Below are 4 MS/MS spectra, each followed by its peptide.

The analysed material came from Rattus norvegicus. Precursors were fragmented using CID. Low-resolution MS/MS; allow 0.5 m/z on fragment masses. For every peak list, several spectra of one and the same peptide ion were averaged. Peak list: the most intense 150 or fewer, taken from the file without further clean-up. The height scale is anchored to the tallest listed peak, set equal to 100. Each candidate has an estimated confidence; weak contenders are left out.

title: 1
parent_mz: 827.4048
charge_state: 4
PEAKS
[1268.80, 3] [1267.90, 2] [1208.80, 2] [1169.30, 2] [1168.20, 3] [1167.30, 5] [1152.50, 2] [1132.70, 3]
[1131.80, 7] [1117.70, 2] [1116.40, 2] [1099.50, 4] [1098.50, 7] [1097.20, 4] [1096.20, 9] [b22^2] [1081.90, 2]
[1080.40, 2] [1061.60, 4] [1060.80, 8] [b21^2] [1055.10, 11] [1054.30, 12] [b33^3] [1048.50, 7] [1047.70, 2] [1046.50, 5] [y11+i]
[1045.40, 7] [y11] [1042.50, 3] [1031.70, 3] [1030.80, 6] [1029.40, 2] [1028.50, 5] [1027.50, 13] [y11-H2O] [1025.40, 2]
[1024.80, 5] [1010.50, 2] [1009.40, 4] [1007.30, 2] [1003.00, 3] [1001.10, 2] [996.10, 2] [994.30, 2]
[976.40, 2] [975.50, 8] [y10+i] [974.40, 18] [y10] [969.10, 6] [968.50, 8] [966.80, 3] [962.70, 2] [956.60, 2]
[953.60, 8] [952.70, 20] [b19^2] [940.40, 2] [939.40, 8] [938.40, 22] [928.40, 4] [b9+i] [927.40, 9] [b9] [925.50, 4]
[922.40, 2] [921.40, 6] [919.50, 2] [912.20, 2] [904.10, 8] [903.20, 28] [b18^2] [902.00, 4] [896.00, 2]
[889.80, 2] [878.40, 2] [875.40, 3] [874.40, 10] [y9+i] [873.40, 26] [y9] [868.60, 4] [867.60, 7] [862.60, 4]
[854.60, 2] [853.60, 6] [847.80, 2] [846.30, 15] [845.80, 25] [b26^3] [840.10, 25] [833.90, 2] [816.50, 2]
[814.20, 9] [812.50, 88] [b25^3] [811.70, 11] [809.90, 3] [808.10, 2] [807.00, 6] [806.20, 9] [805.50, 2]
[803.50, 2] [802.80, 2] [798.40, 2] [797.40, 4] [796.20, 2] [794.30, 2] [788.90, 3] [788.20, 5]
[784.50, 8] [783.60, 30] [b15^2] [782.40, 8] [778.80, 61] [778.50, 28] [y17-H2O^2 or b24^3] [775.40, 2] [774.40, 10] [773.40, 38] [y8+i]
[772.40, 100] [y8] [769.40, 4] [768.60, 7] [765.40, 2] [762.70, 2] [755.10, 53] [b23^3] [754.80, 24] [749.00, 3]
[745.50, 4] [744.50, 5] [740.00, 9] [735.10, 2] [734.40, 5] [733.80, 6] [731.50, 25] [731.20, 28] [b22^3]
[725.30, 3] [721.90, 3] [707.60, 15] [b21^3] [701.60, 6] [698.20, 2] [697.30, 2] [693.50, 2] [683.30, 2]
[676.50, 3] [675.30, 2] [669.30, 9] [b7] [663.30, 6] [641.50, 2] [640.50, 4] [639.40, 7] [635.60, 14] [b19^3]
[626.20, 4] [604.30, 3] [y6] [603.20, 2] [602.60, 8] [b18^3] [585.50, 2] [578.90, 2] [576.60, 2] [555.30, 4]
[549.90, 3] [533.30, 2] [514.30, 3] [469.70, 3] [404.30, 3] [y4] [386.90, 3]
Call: AEDGPAKEEPKQADVPAAVTDAAATTPAAEDAAK, probability 99%
Calculated monoisotopic mass: 3305.5899 Da
Protein's organism: Rattus norvegicus
Stretches of unproven order: A1-K7, P10-V15, P16-A18, T20-D21, P27-A28, A29-E30, D31-A33

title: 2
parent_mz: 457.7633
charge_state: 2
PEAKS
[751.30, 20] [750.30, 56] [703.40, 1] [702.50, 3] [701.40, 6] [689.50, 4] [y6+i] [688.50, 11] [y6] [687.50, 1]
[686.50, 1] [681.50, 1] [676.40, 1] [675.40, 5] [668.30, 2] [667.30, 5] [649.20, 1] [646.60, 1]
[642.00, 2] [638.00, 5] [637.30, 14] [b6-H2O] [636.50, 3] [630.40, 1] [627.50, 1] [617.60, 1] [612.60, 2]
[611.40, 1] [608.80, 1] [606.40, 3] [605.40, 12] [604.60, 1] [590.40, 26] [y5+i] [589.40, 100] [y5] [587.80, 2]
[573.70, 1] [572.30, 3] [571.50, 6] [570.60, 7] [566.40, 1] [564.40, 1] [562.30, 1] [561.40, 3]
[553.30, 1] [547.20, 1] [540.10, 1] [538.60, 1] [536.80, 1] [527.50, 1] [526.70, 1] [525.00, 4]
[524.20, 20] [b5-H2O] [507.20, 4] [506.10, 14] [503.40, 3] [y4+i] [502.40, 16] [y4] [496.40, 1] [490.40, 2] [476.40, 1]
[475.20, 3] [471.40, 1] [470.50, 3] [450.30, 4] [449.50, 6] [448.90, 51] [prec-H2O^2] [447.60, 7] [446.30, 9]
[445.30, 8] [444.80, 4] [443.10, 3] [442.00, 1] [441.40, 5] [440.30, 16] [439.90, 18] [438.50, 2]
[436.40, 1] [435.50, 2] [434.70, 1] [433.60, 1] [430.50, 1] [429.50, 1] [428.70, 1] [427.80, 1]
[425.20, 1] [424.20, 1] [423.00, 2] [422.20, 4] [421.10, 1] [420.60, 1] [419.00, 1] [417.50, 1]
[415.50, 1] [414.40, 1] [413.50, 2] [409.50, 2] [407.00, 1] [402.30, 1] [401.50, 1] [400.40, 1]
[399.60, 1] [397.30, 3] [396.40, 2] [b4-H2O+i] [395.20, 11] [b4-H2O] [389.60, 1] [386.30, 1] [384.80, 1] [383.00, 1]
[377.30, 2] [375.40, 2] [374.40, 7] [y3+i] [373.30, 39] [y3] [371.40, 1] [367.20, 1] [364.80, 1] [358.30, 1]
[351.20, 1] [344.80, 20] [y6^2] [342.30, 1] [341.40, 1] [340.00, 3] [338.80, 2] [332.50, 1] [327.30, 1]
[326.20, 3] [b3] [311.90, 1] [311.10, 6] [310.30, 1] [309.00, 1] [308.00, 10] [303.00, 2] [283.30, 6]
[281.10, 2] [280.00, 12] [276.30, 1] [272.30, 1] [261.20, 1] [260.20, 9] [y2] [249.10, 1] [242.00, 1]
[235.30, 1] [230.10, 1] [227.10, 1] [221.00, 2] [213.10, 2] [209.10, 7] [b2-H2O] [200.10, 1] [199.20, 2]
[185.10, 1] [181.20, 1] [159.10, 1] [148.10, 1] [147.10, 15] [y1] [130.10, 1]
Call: EPVSELLK, probability 99%
Calculated monoisotopic mass: 913.5120 Da
Protein's organism: Rattus norvegicus
Stretches of unproven order: E1-P2

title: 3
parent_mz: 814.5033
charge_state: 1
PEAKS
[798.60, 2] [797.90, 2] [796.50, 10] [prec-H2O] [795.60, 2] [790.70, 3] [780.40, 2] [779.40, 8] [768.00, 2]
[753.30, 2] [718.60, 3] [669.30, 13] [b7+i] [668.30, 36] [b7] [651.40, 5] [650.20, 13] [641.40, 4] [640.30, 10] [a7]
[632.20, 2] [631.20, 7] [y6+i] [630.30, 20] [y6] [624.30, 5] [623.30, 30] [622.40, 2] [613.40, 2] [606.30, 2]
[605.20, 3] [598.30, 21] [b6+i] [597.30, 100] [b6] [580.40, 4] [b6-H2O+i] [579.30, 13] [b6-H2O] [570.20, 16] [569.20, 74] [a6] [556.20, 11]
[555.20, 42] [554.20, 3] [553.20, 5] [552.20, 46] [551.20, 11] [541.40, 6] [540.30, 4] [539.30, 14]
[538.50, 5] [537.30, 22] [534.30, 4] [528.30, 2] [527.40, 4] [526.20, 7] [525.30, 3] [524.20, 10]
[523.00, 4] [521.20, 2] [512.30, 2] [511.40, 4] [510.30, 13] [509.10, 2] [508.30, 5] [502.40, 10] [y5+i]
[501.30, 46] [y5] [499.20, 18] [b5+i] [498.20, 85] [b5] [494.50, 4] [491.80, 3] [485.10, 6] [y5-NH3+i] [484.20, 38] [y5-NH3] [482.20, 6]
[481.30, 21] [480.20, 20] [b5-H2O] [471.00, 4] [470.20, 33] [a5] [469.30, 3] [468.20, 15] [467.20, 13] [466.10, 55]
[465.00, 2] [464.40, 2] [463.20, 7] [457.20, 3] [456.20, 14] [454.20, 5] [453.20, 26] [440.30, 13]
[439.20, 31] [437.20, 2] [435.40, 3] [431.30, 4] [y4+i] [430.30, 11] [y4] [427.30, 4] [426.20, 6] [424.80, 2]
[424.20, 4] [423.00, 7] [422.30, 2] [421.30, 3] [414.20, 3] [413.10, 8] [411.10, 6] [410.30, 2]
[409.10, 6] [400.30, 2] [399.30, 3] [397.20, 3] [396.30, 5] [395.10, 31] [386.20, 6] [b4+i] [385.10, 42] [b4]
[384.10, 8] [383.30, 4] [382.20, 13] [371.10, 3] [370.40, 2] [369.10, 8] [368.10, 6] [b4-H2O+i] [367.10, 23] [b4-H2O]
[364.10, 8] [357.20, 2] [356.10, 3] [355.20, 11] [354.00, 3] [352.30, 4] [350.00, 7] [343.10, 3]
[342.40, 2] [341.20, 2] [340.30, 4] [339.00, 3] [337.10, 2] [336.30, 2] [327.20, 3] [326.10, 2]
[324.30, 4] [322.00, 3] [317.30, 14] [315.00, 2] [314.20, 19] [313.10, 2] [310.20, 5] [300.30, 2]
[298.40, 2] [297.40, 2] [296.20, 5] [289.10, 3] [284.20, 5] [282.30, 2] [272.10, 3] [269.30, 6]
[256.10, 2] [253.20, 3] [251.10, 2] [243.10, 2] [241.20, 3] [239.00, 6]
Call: ALEALVAK, probability 99%
Calculated monoisotopic mass: 813.4960 Da
Protein's organism: Rattus norvegicus
Stretches of unproven order: A1-L2

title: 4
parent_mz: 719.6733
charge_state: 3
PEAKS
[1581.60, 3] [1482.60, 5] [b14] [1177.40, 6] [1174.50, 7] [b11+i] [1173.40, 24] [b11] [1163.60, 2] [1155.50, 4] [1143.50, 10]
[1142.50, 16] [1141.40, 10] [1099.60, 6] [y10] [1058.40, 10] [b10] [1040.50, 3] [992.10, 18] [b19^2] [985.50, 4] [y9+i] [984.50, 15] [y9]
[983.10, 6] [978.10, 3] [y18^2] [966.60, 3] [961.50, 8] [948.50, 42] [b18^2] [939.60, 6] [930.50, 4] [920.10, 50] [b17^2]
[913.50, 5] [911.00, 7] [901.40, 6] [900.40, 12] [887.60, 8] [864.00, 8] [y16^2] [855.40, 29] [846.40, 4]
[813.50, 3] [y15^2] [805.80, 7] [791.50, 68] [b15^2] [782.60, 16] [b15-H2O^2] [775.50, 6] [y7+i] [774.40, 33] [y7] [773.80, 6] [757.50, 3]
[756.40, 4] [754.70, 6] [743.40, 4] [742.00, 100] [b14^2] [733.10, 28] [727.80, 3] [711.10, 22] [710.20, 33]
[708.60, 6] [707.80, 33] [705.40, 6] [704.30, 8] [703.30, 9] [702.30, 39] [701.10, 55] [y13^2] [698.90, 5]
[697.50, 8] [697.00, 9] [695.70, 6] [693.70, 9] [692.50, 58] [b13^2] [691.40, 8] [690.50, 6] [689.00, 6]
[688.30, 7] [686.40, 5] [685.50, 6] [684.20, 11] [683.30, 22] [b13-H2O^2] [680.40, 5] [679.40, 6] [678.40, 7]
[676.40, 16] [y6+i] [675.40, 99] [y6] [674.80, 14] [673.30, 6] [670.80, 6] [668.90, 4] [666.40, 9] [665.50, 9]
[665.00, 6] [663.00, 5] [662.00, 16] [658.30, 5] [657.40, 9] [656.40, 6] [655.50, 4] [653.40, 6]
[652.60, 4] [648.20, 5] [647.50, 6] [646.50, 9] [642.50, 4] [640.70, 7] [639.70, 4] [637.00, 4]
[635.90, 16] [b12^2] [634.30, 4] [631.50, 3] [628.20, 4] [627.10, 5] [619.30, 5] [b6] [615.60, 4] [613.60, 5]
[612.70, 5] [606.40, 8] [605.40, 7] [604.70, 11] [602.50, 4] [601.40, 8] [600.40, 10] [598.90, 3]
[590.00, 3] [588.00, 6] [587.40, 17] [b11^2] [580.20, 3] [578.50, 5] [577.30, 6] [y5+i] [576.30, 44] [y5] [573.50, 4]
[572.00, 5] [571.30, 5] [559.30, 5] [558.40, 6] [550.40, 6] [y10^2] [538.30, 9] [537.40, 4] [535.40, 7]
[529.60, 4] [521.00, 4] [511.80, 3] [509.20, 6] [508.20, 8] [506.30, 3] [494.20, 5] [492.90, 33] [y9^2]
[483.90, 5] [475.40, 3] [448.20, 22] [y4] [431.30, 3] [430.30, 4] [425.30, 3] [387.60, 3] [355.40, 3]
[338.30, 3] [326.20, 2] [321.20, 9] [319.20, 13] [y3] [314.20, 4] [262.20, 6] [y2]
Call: DSEVTSHSSQDPLVVQEGSR, probability 99%
Calculated monoisotopic mass: 2155.9982 Da
Protein's organism: Rattus norvegicus
Stretches of unproven order: D1-S2, E3-V4, S8-Q10